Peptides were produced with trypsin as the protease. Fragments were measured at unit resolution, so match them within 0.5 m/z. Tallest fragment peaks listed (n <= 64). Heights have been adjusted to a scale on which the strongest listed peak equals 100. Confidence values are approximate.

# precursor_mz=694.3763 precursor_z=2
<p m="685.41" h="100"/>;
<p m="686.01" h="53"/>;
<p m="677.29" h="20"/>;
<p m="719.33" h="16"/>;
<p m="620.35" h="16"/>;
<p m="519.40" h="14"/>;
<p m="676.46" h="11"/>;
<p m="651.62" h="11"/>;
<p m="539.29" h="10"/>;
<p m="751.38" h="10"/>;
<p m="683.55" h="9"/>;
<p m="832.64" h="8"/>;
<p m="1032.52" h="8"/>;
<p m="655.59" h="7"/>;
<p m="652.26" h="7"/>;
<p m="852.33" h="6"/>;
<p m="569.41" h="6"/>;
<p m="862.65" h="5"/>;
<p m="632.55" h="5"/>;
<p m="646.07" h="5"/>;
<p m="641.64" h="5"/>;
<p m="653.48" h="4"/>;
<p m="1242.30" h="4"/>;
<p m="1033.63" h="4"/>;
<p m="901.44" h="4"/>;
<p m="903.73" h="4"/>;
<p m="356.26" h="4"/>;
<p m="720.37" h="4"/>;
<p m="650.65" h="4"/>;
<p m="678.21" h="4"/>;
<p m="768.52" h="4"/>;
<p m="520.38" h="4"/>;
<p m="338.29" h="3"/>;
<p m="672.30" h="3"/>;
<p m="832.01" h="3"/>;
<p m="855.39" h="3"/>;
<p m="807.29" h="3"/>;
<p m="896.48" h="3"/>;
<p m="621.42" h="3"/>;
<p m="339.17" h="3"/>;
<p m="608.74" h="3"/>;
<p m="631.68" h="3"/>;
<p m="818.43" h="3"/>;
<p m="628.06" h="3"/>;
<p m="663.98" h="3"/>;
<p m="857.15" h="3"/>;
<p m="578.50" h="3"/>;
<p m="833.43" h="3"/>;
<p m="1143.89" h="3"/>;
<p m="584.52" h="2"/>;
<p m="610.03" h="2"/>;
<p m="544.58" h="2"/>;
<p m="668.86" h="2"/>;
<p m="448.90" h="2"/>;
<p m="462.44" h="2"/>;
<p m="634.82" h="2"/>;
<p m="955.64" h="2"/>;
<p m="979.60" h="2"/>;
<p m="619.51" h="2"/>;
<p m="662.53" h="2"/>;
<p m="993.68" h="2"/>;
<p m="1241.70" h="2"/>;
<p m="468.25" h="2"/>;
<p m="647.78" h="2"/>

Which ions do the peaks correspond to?
338.29: b3-H2O, 356.26: b3, 462.44: y4, 468.25: b4-NH3, 519.40: y5, 520.38: y5 isotope, 539.29: b5-NH3, 620.35: y6, 621.42: y6 isotope, 652.26: b6-NH3, 685.41: parent-H2O^2, 719.33: y7, 720.37: y7 isotope, 751.38: b7-NH3, 768.52: b7, 832.64: y8, 1032.52: y10, 1033.63: y10 isotope

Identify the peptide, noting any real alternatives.
QNIEALVTGSVEK
Chance of being right: 99%

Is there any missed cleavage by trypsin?
No.

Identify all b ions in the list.
b3 and b7.

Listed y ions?
y4, y5, y6, y7, y8 and y10.

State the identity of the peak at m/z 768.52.
Identity of m/z 768.52: b7 - the first 7 residues (QNIEALV), charge 1+.